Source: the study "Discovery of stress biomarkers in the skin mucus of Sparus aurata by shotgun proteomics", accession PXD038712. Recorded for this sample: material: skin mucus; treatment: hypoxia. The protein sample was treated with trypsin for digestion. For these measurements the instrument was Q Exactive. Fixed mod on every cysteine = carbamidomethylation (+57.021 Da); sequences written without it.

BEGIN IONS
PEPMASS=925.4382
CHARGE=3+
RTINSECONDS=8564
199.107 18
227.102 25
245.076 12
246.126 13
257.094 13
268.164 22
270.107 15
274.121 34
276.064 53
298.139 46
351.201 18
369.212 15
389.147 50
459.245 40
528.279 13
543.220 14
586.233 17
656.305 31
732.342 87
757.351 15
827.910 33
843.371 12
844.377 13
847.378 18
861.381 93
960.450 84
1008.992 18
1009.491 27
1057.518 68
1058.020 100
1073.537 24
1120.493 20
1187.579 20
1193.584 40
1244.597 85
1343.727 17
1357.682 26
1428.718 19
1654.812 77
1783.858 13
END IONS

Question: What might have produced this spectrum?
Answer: ICDPGLTSFEPEALGNLVEGTDFHR - confident, 99%

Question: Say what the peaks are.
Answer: int EP-CO = 199.107, int EP = 227.102, a2 = 246.126, int PGL = 268.164, int DPG = 270.107, b2 = 274.121, int CD = 276.064, int PEA = 298.139, int PGLT = 369.212, b3 = 389.147, y3 = 459.245, b5 = 543.220, b6 = 656.305, y6 = 732.342, b7 = 757.351, y15++ = 827.910, y7-H2O = 843.371, b8 = 844.377, y7 = 861.381, y8 = 960.450, y9 = 1073.537, b10 = 1120.493, y10 = 1187.579, y22++ = 1193.584, y11 = 1244.597, y12 = 1357.682, y13 = 1428.718, y15 = 1654.812, y16 = 1783.858

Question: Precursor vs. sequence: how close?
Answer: Theoretical m/z = 925.4412, thus error = -3.2 ppm.

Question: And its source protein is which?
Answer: calcium/calmodulin-dependent protein kinase (camk2d1, A0A671Y6M3), residues 413 to 437.

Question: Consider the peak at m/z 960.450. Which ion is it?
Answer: Identity of m/z 960.450: y8 - the last 8 residues (VEGTDFHR), charge 1+.